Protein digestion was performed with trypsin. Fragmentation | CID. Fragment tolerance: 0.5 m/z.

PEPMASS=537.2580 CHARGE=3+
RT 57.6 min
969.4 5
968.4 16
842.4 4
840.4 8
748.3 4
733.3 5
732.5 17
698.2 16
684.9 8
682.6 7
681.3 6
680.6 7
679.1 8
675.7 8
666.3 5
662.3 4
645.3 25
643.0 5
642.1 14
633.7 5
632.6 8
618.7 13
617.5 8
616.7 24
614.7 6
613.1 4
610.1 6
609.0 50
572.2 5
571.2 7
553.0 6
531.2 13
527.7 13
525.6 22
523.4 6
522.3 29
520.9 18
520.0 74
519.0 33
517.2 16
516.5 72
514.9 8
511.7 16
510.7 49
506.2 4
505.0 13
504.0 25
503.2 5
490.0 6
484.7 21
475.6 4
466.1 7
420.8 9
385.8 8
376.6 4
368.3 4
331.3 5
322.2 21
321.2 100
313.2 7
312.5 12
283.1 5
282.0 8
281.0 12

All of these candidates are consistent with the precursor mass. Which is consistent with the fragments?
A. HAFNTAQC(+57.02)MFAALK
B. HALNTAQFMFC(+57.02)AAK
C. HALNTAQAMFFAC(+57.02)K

Candidate A. Series b and y, matched ions: 15 for A, 4 for B and 6 for C.

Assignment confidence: very high
Ion assignments: y3 (331.3), y7 (840.4), y7++ (420.8), y8 (968.4), y8++ (484.7), y9++ (520.0), b5 (571.2), b7++ (385.8), b13++ (732.5), b9-H2O++ (522.3), y8 isotope (969.4)